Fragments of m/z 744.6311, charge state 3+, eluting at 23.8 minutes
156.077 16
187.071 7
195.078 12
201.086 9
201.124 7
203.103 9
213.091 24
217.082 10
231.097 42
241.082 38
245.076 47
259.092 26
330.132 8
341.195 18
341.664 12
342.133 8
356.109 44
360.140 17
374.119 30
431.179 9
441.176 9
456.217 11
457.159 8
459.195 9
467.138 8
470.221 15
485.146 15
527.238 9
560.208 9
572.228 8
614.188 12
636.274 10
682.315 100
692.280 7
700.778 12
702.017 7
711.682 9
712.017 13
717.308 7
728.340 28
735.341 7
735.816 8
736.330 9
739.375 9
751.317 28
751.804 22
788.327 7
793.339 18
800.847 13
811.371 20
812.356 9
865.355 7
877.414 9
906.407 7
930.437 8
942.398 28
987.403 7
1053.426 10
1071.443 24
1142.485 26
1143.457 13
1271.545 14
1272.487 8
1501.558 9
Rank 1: EEDEEVTEEAEMEPEDKGH
Match probability: 0.99
Modified residues: none | Chemical formula: C89H134N22O43S | Monoisotopic mass: 2230.8696 Da | Share of listed intensity explained: 70% | Cleavages seen: 15 of 18 | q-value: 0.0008 | Observed mass: 2230.871 Da | Stretches of unproven order: P14-E15, K17-G18
Identified fragments:
156.077 16 y1+
187.071 7 unknown
195.078 12 unknown
201.086 9 int EA
201.124 7 int VT
203.103 9 unknown
213.091 24 unknown
217.082 10 int ED-CO
231.097 42 a2+
241.082 38 b2-H2O+
245.076 47 int ED
259.092 26 b2+
330.132 8 int EEA
341.195 18 y3+
341.664 12 y6++
342.133 8 int PED
356.109 44 b3-H2O+
360.140 17 int TEE
374.119 30 b3+
431.179 9 int TEEA
441.176 9 unknown
456.217 11 y4+
457.159 8 unknown
459.195 9 unknown
467.138 8 unknown
470.221 15 unknown
485.146 15 b4-H2O+
527.238 9 unknown
560.208 9 unknown
572.228 8 unknown
614.188 12 b5-H2O+
636.274 10 y11++
682.315 100 y6+
692.280 7 y12-NH3++
700.778 12 y12++
702.017 7 unknown
711.682 9 unknown
712.017 13 unknown
717.308 7 unknown
728.340 28 unknown
735.341 7 unknown
735.816 8 unknown
736.330 9 unknown
739.375 9 unknown
751.317 28 y13++
751.804 22 unknown
788.327 7 unknown
793.339 18 y7-H2O+
800.847 13 y14++
811.371 20 y7+
812.356 9 unknown
865.355 7 y15++
877.414 9 unknown
906.407 7 unknown
930.437 8 unknown
942.398 28 y8+
987.403 7 y17++
1053.426 10 y9-H2O+
1071.443 24 y9+
1142.485 26 y10+
1143.457 13 unknown
1271.545 14 y11+
1272.487 8 b11-H2O+
1501.558 9 unknown

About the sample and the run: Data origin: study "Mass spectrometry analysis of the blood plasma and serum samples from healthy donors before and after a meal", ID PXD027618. The sample was sourced from Homo sapiens. Recorded for this sample: material: blood serum; clinical group: healthy; extract: endogenous peptides (below 10 kDa ultrafiltrate, C18 desalted). Take into account that no protease digestion was applied to these peptides. Acquired on Q Exactive HF.